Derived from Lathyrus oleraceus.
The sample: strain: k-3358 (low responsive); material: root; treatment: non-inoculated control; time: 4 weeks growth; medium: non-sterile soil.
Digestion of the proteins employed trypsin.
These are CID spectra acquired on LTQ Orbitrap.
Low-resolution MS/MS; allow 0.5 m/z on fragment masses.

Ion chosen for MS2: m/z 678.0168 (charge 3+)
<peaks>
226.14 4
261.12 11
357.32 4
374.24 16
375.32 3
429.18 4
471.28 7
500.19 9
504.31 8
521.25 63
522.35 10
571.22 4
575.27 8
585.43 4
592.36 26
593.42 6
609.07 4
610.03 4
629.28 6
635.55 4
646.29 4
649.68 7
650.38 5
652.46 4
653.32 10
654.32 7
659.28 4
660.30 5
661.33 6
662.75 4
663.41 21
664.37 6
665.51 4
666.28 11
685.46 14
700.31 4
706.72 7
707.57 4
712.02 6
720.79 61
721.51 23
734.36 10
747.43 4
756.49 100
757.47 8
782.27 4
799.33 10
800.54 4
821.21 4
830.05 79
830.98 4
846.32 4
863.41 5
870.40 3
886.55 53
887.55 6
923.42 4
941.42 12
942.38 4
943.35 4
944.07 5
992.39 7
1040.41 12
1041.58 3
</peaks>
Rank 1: VSNQAGLEAAVEEAAAFLNK
Estimated confidence: firm, 99%
PTMs: none; Theoretical neutral mass: 2031.0273 Da; Explained intensity: 75%; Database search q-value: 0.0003; Observed mass: 2031.029 Da; Order taken from the database: V1-Q4, G6-E8, N19-K20
Peak identities:
  261.12 y2
  374.24 y3
  375.32 y3 isotope
  429.18 b4
  471.28 b10^2+
  500.19 b5
  521.25 y4
  522.35 y4 isotope
  575.27 y5-NH3
  592.36 y5
  593.42 y5 isotope
  646.29 y6-NH3
  653.32 b7-NH3
  663.41 y6
  664.37 y6 isotope
  685.46 b14^2+
  720.79 b15^2+
  734.36 y7
  756.49 b16^2+
  799.33 b8
  830.05 b17^2+
  863.41 y8
  870.40 b9
  886.55 b18^2+
  941.42 b10
  942.38 b10 isotope
  992.39 y9
  1040.41 b11
  1041.58 b11 isotope